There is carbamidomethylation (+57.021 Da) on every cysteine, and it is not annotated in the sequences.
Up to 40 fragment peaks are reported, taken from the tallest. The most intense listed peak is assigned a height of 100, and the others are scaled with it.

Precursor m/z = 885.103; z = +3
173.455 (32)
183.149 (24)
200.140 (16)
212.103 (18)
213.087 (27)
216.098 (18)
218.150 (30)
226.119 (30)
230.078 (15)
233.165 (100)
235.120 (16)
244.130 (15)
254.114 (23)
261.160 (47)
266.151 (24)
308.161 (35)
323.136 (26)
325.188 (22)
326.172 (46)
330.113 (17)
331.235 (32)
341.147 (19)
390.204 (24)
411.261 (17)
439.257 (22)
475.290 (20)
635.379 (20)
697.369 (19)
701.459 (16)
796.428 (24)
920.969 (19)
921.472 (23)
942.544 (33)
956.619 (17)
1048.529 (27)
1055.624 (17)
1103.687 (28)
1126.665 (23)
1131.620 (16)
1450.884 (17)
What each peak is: 635.379 is y(5), 942.544 is y(8), 1055.624 is y(9), 1126.665 is y(10), 261.160 is b(2), 390.204 is b(3), 233.165 is a(2)
Proposed peptides:
1. FIEAM[+15.9949]NEDFNTAQALGHIFELVK (probable)
Mods: oxidation on M5
Chemical formula: C120H181N29O37S
Monoisotopic mass: 2652.2894 Da
Matched intensity: 26%
Bonds covered: 6 of 22
From protein: Cysteine--tRNA ligase (cysS, Q8RIK9)
Protein positions: 355-377
Organism: Fusobacterium nucleatum
Probable second peptide in the scan: NDKPDLIYASSPHLFAALGSLILAK/3 at m/z 885.49, with 218.150 is y(2), 230.078 is b(2), 331.235 is y(3), 701.459 is y(7), 796.428 is b(7), 956.619 is y(10), 1103.687 is y(11), 1450.884 is y(14)

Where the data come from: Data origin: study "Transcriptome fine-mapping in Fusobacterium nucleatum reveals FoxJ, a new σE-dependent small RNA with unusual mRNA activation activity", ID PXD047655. The biological source of the sample is Fusobacterium nucleatum subsp. nucleatum ATCC 23726. The sample: strain: ATCC 23726; material: cells; genome: NZ_CP028109.1. The proteins were cleaved with trypsin. MS2 spectra: HCD, acquired on Orbitrap Fusion.